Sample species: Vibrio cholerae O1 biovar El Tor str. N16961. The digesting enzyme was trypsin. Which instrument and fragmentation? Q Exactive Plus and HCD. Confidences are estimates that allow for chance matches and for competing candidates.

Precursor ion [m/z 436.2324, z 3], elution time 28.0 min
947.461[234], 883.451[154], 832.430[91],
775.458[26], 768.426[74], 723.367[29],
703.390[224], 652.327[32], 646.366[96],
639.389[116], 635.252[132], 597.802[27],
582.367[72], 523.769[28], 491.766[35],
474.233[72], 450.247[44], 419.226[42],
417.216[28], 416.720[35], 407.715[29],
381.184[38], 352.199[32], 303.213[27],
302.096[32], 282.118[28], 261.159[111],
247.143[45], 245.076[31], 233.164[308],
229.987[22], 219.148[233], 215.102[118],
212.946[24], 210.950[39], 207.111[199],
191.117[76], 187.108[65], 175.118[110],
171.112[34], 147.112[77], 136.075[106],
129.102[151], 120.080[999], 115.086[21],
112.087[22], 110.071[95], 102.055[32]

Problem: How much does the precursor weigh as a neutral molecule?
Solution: A neutral mass of 1305.675 Da follows from (m/z − 1.00728) × 3.

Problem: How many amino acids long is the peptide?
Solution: Peptide length = 11 residues.

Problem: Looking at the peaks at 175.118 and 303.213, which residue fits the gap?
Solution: The difference is 128.095, which corresponds to lysine (K), residue mass 128.095.

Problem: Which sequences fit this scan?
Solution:
* IFVDEGPVM(+15.99)KR, probability 99%

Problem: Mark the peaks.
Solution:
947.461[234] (y8), 883.451[154] (none), 832.430[91] (y7),
775.458[26] (none), 768.426[74] (none), 723.367[29] (none),
703.390[224] (y6), 652.327[32] (none), 646.366[96] (y5),
639.389[116] (y6-CH4SO), 635.252[132] (none), 597.802[27] (none),
582.367[72] (y5-CH4SO), 523.769[28] (y9^2), 491.766[35] (y9-CH4SO^2),
474.233[72] (y8^2), 450.247[44] (y3), 419.226[42] (none),
417.216[28] (none), 416.720[35] (y7^2), 407.715[29] (y7-H2O^2),
381.184[38] (none), 352.199[32] (y6^2), 303.213[27] (y2),
302.096[32] (internal DEG), 282.118[28] (none), 261.159[111] (b2),
247.143[45] (internal FV), 245.076[31] (internal DE), 233.164[308] (a2),
229.987[22] (none), 219.148[233] (internal FV-CO), 215.102[118] (internal VD),
212.946[24] (none), 210.950[39] (none), 207.111[199] (none),
191.117[76] (none), 187.108[65] (internal VD-CO), 175.118[110] (y1),
171.112[34] (none), 147.112[77] (none), 136.075[106] (none),
129.102[151] (none), 120.080[999] (imm(F)), 115.086[21] (none),
112.087[22] (imm(R-NH3)), 110.071[95] (none), 102.055[32] (imm(E))